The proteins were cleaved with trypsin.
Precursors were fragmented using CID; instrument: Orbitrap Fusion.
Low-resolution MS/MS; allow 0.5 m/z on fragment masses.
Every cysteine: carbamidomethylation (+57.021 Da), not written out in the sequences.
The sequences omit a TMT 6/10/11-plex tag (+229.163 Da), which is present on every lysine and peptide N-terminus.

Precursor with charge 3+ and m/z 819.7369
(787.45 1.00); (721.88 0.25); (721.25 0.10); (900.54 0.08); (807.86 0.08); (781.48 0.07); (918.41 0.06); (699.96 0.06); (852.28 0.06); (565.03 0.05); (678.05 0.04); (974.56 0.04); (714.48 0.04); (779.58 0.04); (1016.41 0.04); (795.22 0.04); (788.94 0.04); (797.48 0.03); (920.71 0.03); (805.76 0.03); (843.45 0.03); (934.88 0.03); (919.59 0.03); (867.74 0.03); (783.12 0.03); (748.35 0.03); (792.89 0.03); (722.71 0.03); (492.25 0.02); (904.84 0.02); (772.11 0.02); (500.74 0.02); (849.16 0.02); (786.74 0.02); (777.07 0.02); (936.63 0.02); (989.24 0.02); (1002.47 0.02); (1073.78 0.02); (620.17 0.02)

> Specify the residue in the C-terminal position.
K, lysine.

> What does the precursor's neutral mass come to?
2456.189 Da, obtained as 3 × (m/z − 1.00728).

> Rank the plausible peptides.
FDS(ph)LEDSPEEREPLQK (confidence 0.95); FDSLEDS(ph)PEEREPLQK (confidence 0.05)

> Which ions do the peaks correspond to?
- b(2), 492.25
- y(9)++, 678.05
- y(4), 714.48
- y(10)++, 721.88
- precursor-H3PO4+++, 787.45
- b(11)++, 807.86
- b(6)-H3PO4, 918.41
- b(6)-H3PO4 M+1, 919.59
- b(6), 1016.41

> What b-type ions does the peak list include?
b2, b6 and b11.

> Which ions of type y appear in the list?
y4, y9 and y10.